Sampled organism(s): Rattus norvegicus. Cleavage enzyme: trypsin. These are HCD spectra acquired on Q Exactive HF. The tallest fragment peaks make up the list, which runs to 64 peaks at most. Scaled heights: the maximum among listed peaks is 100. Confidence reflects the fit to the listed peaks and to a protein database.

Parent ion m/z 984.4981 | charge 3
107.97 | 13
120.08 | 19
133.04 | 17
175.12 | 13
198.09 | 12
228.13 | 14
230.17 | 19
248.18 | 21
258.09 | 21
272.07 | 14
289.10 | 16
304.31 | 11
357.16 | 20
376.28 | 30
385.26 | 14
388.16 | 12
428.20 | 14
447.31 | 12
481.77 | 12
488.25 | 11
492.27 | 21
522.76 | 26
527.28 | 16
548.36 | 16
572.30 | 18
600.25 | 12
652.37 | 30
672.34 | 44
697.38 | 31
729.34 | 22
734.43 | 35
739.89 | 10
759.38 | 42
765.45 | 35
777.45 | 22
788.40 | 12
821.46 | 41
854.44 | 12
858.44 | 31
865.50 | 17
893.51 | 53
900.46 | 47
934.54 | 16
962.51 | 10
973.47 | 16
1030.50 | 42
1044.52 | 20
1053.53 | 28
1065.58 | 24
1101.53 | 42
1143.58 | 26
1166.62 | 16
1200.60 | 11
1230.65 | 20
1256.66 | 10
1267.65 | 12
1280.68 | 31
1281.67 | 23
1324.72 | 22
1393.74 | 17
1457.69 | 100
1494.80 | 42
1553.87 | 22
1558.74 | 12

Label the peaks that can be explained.
ion	m/z
y1+	175.12
y5+	488.25
y7+	672.34
y8+	759.38
y9+	858.44
y10+	973.47
y11+	1030.50
y12+	1101.53
y13+	1200.60
y15+	1457.69
y15++	729.34
y16+	1558.74
b3+	652.37
b4+	765.45
b5+	893.51
b6+	1053.53
b7+	1166.62
b8+	1280.68
b9+	1393.74
b10+	1494.80
int. LN	228.13
int. PC(cam)	258.09
int. QC(cam)	289.10
int. PC(cam)V	357.16
int. C(cam)LN	388.16
int. PC(cam)VA	428.20
int. PC(cam)VAGD	600.25
imm. F	120.08
imm. C(cam)	133.04
tag ion	230.17

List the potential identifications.
  (tmt)-QFFLQC(cam)LNLTPC(cam)VAGDVSPSGQAGR [firm]

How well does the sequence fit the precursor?
The calculated m/z equals 984.4950; accordingly, the error equals +3.1 ppm.

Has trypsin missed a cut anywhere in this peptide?
No missed cleavages.

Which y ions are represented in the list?
y1, y5, y7, y8, y9, y10, y11, y12, y13, y15 and y16.